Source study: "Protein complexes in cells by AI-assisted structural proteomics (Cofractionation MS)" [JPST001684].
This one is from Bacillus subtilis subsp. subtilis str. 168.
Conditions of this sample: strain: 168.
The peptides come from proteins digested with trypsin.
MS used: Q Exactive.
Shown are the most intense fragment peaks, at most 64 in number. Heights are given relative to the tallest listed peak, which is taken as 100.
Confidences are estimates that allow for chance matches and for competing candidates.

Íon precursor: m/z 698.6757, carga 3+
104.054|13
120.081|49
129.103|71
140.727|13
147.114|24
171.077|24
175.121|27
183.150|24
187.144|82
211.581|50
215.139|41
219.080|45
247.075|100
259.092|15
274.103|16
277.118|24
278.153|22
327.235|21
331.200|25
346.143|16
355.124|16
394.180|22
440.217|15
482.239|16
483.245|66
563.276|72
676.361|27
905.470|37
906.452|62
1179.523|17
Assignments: 147.114 -> y1, 563.276 -> y6, 676.361 -> y7, 905.470 -> y10, 247.075 -> b2, 346.143 -> b3, 129.103 -> y1-H2O, 219.080 -> a2, 104.054 -> imm M
Likeliest peptide: DMVSQTIAGGSAAGATIGGTNSK
Chance of being right: 0.90
Formula: C84H144N26O34S
Calculated monoisotopic mass: 2093.0059 Da
Precursor mass error: -0.3 ppm
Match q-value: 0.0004
Protein: Flagellar basal-body rod protein FlgG (flgG, P23446)
Taxon: Bacillus subtilis
Neutral mass: 2093.005 Da
Residues whose order the peaks leave open: D1-M2, S4-A13, G14-T16, G18-S22